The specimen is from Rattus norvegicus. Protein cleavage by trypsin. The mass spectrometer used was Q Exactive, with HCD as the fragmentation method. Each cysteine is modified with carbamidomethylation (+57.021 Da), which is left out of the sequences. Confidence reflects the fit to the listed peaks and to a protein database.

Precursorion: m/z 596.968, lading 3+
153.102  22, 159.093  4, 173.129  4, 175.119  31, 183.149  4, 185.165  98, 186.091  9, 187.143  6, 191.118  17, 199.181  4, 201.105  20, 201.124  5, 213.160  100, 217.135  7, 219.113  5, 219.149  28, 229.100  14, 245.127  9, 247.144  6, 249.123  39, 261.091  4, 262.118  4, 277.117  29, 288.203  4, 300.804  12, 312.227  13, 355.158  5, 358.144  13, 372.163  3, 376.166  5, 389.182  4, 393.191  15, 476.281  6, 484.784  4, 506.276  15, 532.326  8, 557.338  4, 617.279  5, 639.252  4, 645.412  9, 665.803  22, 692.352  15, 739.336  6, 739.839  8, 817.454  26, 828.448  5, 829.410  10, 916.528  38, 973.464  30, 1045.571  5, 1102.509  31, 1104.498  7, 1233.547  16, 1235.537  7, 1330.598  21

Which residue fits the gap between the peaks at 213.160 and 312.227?
With a residue mass of 99.068, valine (V) matches the gap of 99.067.

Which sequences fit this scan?
VLVFPMEGSHWLSMR - 0.99

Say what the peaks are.
y(1) at 175.119, y(3) at 393.191, y(4) at 506.276, y(5) at 692.352, y(6) at 829.410, y(8) at 973.464, y(9) at 1102.509, y(10) at 1233.547, y(10)²⁺ at 617.279, y(11) at 1330.598, y(11)²⁺ at 665.803, y(12)²⁺ at 739.336, b(2) at 213.160, b(3) at 312.227, y(3)-NH3 at 376.166, y(4)-NH3²⁺ at 245.127, a(2) at 185.165, int. LS-CO at 173.129, int. PM-CO at 201.105, int. LS at 201.124, int. VF-CO at 219.149, int. PM at 229.100, int. VF at 247.144, int. ME at 261.091, int. PME at 358.144, int. PMEGSH at 639.252, imm. W at 159.093, y(12)²⁺+i at 739.839
Likely co-fragmented peptide: FEVGDIMLIR, 2+, precursor 596.82. Ions: b(2) at 277.117, y(2) at 288.203, y(4) at 532.326, y(5) at 645.412, y(7) at 817.454, y(8) at 916.528, y(9) at 1045.571